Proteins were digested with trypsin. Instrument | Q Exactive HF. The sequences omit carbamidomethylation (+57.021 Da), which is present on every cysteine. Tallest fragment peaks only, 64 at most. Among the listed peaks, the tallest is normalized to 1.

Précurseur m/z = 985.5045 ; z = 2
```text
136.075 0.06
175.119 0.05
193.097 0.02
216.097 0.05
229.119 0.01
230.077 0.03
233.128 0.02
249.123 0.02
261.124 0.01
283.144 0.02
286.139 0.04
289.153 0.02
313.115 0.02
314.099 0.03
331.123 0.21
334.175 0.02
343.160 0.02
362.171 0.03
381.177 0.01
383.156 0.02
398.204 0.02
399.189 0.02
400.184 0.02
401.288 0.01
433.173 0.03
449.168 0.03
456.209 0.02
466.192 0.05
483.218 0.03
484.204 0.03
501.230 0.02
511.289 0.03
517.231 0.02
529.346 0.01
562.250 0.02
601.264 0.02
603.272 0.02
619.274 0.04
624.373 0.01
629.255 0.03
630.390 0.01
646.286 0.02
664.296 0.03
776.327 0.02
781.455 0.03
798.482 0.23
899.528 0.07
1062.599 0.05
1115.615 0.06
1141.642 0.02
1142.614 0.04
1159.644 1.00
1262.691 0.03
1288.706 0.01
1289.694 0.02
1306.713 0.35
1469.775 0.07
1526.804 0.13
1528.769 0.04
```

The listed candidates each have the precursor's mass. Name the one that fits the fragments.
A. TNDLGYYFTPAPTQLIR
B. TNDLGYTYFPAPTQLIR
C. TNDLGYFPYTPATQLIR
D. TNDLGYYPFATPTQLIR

C
Series b and y, matched ions: 12 for A, 12 for B, 15 for C and 12 for D.

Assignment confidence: firm, 99%
Labelled peaks: y1 +R (175.119) | y3 +LI (401.288) | y4 +Q (529.346) | y5 +T (630.390) | y7 +PA (798.482) | y8 +T (899.528) | y9 +Y (1062.599) | y10 +P (1159.644) | y11 +F (1306.713) | y12 +Y (1469.775) | y13 +G (1526.804) | b2 +TN (216.097) | b3 +D (331.123) | b5 +LG (501.230) | b6 +Y (664.296) | y7-NH3 (781.455) | y10-H2O (1141.642) | y10-NH3 (1142.614) | y11-H2O (1288.706) | y11-NH3 (1289.694) | b3-H2O (313.115) | b3-NH3 (314.099) | b5-H2O (483.218) | b5-NH3 (484.204) | b6-H2O (646.286) | int(DL) (229.119) | int(ND) (230.077) | int(PY-CO) (233.128) | int(PY) (261.124) | int(DLG) (286.139) | int(LGY) (334.175) | int(NDL) (343.160) | int(PYT) (362.171) | int(PATQ) (398.204) | int(NDLG) (400.184) | int(PATQL) (511.289) | int(PATQLI) (624.373) | immonium Y (136.075)